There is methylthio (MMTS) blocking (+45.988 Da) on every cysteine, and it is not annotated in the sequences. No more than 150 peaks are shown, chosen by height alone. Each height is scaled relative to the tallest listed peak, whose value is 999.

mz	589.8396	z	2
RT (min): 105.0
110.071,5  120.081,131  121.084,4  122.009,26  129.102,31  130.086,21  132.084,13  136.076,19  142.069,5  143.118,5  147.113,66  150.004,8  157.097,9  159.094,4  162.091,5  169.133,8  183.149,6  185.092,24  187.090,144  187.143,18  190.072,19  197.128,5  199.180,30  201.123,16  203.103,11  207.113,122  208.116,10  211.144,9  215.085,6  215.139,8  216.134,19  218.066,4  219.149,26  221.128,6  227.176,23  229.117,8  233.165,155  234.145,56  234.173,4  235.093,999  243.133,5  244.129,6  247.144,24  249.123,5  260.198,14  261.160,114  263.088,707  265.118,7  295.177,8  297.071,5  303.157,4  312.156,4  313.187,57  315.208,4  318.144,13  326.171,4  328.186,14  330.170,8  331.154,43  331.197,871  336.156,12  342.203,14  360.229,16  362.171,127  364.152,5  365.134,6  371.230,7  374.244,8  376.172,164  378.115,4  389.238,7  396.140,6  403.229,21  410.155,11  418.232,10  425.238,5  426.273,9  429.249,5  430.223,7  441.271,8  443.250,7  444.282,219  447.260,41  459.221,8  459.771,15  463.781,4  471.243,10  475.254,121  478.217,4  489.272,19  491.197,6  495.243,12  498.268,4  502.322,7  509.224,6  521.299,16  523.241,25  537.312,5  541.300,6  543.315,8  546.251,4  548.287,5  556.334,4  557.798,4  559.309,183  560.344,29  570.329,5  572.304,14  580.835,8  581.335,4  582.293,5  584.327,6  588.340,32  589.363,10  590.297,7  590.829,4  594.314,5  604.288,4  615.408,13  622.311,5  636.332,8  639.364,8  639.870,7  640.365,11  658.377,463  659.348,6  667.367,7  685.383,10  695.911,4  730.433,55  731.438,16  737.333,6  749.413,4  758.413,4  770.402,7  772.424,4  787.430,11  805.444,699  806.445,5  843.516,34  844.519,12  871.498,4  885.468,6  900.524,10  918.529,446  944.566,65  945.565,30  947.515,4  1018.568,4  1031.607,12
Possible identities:
  SFTIDLLEIK (prob. 85%)
Mods: none
Elemental formula: C55H91N11O17
Calculated monoisotopic mass: 1177.6594 Da
Precursor error: +4.4 ppm
Share of listed intensity explained: 10%
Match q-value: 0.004
Observed mass: 1177.665 Da
Annotated peaks:
120.08 → Imm-F
121.08 → Imm-F 13C
129.10 → y1-H2O
130.09 → y1-NH3
147.11 → y1
207.11 → a2
208.12 → a2 13C
260.20 → y2
318.14 → b3-H2O
336.16 → b3
371.23 → y3-H2O
389.24 → y3
463.78 → y8-H2O²⁺
502.32 → y4
537.31 → y9-H2O²⁺
546.25 → b5-H2O
580.84 → prec-H2O²⁺
581.34 → prec-H2O²⁺ 13C
615.41 → y5
730.43 → y6
731.44 → y6 13C
772.42 → b7-H2O
843.52 → y7
844.52 → y7 13C
944.57 → y8
945.57 → y8 13C
Probably co-isolated: CLLFVDIPSK, 2+, precursor 590.81. Ions: y2 234.15, b2 263.09, y3 331.20, b3 376.17, y4 444.28, b4 523.24, y5 559.31, b5 622.31, y6 658.38, b6 737.33, y7 805.44, y8 918.53, y9 1031.61

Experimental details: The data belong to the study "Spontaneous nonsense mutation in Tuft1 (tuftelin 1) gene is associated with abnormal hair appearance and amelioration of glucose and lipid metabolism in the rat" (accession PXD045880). Taxonomy: Rattus norvegicus. Recorded for this sample: strain: BXH6 recombinant inbred; material: liver; genotype: wild type. The enzyme used for digestion was trypsin. Peptides were fragmented with HCD and the spectra were recorded on Orbitrap Exploris 480.